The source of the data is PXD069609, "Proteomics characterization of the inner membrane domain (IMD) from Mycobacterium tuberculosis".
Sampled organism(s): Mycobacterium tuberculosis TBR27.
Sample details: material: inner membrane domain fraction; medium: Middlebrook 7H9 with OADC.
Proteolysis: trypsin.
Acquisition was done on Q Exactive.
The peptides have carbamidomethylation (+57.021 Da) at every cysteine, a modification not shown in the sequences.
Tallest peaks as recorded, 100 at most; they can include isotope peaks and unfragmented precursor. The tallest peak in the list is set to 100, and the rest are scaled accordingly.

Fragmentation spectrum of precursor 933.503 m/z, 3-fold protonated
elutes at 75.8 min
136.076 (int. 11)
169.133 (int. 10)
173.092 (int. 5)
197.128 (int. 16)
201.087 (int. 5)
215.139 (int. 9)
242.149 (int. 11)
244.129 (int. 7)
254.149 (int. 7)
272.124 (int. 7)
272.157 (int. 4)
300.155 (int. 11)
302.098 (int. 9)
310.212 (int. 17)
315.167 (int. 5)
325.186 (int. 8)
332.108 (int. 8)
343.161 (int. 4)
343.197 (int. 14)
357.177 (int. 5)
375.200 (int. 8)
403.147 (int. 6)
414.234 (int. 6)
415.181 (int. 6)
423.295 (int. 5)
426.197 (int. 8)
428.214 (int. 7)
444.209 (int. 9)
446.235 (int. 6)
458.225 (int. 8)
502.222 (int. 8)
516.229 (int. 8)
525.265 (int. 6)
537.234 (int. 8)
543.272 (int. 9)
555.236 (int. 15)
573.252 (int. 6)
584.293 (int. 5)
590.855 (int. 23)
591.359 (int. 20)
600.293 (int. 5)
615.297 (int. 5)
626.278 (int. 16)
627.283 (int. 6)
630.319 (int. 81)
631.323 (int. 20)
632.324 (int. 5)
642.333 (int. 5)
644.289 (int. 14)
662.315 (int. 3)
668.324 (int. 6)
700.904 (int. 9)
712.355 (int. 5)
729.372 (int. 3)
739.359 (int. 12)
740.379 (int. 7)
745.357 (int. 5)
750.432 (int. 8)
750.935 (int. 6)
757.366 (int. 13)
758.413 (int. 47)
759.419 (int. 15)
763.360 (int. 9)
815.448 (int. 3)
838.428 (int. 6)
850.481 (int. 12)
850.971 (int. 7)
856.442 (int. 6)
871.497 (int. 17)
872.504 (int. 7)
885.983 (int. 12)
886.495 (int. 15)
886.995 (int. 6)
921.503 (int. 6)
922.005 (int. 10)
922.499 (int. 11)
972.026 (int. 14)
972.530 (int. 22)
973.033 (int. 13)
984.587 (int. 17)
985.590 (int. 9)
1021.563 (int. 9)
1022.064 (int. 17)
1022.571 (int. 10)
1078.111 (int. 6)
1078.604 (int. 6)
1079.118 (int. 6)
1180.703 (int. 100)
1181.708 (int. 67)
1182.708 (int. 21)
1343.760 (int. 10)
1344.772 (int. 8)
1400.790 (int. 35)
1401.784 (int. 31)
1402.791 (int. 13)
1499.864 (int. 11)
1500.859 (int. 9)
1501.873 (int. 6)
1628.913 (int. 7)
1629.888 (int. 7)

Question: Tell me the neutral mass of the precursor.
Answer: By the relation M = (m/z − 1.00728) × 3, M is 2797.487 Da.

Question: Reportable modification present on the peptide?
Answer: None.

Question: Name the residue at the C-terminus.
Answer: Lysine, i.e. K.

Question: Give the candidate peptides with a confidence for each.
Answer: AGLTDDALVTAAAEVGYPVLIKPSAGGGGK
Probability correct: 99%

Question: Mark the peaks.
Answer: 136.076 [Y immonium], 169.133 [internal PV-28], 173.092 [internal TA], 197.128 [internal PV], 201.087 [internal AE], 215.139 [internal LT], 242.149 [b(3)], 244.129 [y(3)-17], 254.149 [internal GLT-18], 272.124 [internal AAE], 272.157 [internal GLT], 300.155 [internal DAL], 302.098 [internal DDA], 310.212 [internal PVL], 315.167 [internal TAAA], 325.186 [b(4)-18], 332.108 [internal TDD], 343.161 [internal AAAE], 343.197 [b(4)], 357.177 [internal AEVG], 375.200 [y(5)], 403.147 [internal TDDA], 415.181 [internal DDAL], 423.295 [internal PVLI], 446.235 [y(6)], 458.225 [b(5)], 555.236 [b(6)-18], 573.252 [b(6)], 590.855 [y(13)(2+)], 591.359 [y(13)(2+)+i], 626.278 [b(7)-18], 627.283 [b(7)-18+i], 630.319 [y(8)], 631.323 [y(8)+i], 632.324 [y(8)+2i], 644.289 [b(7)], 700.904 [y(15)(2+)], 729.372 [a(8)], 739.359 [b(8)-18], 750.432 [y(16)(2+)], 750.935 [y(16)(2+)+i], 757.366 [b(8)], 758.413 [y(9)], 759.419 [y(9)+i], 838.428 [b(9)-18], 850.481 [y(18)(2+)], 850.971 [y(18)(2+)+i], 856.442 [b(9)], 871.497 [y(10)], 872.504 [y(10)+i], 885.983 [y(19)(2+)], 886.495 [y(19)(2+)+i], 886.995 [y(19)(2+)+2i], 921.503 [y(20)(2+)], 922.005 [y(20)(2+)+i], 922.499 [y(20)(2+)+2i], 972.026 [y(21)(2+)], 972.530 [y(21)(2+)+i], 973.033 [y(21)(2+)+2i], 984.587 [y(11)], 985.590 [y(11)+i], 1021.563 [y(22)(2+)], 1022.064 [y(22)(2+)+i], 1022.571 [y(22)(2+)+2i], 1078.111 [y(23)(2+)], 1078.604 [y(23)(2+)+i], 1079.118 [y(23)(2+)+2i], 1180.703 [y(13)], 1181.708 [y(13)+i], 1182.708 [y(13)+2i], 1343.760 [y(14)], 1344.772 [y(14)+i], 1400.790 [y(15)], 1401.784 [y(15)+i], 1402.791 [y(15)+2i], 1499.864 [y(16)], 1500.859 [y(16)+i], 1501.873 [y(16)+2i], 1628.913 [y(17)]

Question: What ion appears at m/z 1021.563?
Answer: m/z 1021.563 is due to y(22)(2+), that is, the last 22 residues (VTAAAEVGYPVLIKPSAGGGGK), charge 2+.